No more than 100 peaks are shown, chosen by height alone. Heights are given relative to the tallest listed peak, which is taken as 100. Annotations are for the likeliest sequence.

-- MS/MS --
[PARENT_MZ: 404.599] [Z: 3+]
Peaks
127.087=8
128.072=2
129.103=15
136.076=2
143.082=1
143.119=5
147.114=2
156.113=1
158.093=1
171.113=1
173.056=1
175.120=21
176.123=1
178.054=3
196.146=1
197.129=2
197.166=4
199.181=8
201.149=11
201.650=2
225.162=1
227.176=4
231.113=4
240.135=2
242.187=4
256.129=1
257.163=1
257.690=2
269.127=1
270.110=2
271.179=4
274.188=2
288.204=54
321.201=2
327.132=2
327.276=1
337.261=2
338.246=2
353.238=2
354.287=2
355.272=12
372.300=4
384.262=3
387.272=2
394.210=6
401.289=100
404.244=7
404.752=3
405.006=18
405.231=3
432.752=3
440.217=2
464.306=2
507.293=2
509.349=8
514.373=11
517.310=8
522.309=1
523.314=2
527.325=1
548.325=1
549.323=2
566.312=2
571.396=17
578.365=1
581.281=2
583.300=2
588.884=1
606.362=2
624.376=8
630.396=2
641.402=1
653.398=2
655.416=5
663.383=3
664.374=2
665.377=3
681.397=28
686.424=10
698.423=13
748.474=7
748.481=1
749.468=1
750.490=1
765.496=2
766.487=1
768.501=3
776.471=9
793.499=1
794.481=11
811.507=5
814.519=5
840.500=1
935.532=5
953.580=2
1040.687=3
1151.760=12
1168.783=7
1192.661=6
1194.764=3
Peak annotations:
mz,ion
175.120,y1 +R
288.204,y2 +I
401.289,y3 +I
201.149,y3++
514.373,y4 +L
257.690,y4++
571.396,y5 +G
686.424,y6 +D
242.187,b2 +KL
355.272,b3 +I
641.402,b5 +K[Carbamyl]D
321.201,b5++
698.423,b6 +G
811.507,b7 +L
158.093,y1-NH3
271.179,y2-NH3
384.262,y3-NH3
840.500,y7-NH3
953.580,y8-NH3
225.162,b2-NH3
337.261,b3-H2O
338.246,b3-NH3
509.349,b4-NH3
624.376,b5-NH3
681.397,b6-NH3
793.499,b7-H2O
794.481,b7-NH3
327.276,a3
143.119,GL-CO internal
171.113,GL internal
173.056,DG internal
199.181,LI-CO internal
227.176,LI internal
176.123,y1 isotope
201.650,y3++ isotope
Candidates:
- KLIK[Carbamyl]DGLIIR, 90%
Modifications: carbamylation on K4 | Formula: C55H102N16O14 | Calculated monoisotopic mass: 1210.7761 Da | Intensity explained: 62% | Bonds covered: 8 of 9 | Protein: Large ribosomal subunit protein eL19 (RPL19, P84098) | Neutral mass: 1210.775 Da | Order not shown by the fragments: K1-L2

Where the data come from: The sample was taken from Homo sapiens. The peptides come from proteins digested with trypsin. The spectra were recorded on Orbitrap Exploris 480. Multiply charged fragments may be listed at their singly charged m/z, since the data were charge-deconvoluted.